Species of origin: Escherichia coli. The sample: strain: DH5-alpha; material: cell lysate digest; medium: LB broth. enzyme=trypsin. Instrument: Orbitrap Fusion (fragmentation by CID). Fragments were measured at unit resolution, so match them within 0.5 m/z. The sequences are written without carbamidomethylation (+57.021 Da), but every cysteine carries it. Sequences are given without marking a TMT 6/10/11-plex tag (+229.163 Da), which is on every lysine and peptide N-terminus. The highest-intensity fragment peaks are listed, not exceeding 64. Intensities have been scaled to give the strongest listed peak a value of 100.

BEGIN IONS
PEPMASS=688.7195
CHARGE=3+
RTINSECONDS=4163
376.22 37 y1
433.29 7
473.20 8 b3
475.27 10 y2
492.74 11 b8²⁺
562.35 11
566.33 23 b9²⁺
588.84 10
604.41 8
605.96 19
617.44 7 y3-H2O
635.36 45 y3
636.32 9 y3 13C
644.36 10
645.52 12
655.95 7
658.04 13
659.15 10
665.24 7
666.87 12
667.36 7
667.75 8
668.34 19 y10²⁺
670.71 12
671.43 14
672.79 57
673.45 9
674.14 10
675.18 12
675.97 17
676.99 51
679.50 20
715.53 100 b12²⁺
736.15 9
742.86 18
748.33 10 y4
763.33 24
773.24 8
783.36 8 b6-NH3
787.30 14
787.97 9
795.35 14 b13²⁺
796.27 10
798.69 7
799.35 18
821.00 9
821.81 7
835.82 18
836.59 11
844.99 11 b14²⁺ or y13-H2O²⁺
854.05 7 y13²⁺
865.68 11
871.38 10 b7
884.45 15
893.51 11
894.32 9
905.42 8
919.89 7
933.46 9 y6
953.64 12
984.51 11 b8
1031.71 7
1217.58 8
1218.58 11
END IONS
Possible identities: {"AGDQQAALFGQLCVK": "99%"}
Modified residues: only the fixed ones | Matched intensity: 36% | Cleavages seen: 10 of 14 | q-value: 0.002 | From protein: Glycerol kinase (glpK, P0A6F4) | Position in protein: 244-258 | Observed mass: 2063.137 Da | Residues whose order the peaks leave open: A1-G2, G10-Q11